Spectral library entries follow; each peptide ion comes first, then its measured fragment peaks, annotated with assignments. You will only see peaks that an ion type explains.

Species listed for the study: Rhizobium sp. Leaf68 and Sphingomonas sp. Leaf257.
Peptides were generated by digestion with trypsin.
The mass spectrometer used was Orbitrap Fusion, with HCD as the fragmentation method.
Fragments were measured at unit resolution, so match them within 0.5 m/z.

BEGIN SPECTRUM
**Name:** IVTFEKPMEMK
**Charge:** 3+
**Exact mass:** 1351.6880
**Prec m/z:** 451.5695
# Ion m/z  Rel. Int.  Ion
120.0  332  immonium F
129.1  512  y1-H2O
147.2  271  y1
185.1  1000  a2
213.1  229  b2
278.1  380  y2
389.2  165  y3-H2O
407.2  86  y3
437.8  103  y7-H2O++
520.4  309  y8++
570.8  304  y9++
635.3  836  y5
636.4  163  y5 iso1
763.4  253  y6
874.4  81  y7-H2O
892.5  293  y7
893.5  126  y7 iso1
1039.5  82  y8
END SPECTRUM
Assignment confidence: 99%